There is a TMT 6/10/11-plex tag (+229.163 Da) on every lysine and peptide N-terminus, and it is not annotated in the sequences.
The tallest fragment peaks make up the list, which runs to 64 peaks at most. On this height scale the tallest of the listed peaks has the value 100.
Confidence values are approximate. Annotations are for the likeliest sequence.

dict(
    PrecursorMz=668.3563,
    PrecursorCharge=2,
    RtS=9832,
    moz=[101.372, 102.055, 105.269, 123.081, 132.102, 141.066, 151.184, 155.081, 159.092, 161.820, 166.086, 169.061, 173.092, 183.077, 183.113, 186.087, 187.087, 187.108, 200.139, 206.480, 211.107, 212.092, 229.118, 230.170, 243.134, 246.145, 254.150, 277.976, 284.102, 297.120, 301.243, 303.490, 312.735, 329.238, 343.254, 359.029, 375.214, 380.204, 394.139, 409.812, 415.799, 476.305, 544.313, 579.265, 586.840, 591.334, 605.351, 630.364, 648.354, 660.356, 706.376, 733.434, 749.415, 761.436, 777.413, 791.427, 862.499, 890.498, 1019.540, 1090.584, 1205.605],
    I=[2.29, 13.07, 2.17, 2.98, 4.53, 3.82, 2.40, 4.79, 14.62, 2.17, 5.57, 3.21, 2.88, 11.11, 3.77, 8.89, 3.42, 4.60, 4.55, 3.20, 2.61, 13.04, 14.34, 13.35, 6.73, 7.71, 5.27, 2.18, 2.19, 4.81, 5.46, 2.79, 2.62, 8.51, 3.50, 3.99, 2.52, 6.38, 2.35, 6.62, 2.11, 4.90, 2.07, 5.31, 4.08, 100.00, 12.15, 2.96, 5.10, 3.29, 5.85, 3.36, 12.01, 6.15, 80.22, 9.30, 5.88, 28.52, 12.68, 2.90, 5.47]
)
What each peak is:
* 132.102 = y1 +L
* 246.145 = y2 +N
* 329.238 = b1 +V
* 476.305 = b2 +F
* 591.334 = b3 +D
* 777.413 = b4 +W
* 890.498 = b5 +I
* 1019.540 = b6 +E
* 1090.584 = b7 +A
* 229.118 = y2-NH3
* 301.243 = a1
* 749.415 = a4
* 862.499 = a5
* 186.087 = int. AN
* 243.134 = int. IE
* 102.055 = immonium E
* 159.092 = immonium W
* 230.170 = intact tag
Proposed peptides:
* VFDWIEANL	90%
Matched intensity: 64%; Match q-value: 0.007; Measured neutral mass: 1334.698 Da

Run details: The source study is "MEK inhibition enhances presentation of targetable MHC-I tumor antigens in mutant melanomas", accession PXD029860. The sample analysed here came from Homo sapiens. Recorded for this sample: strain: SK-MEL-2; material: melanoma cells. The proteins were cleaved with trypsin. Fragment spectra were generated by HCD and measured on Orbitrap Exploris 480.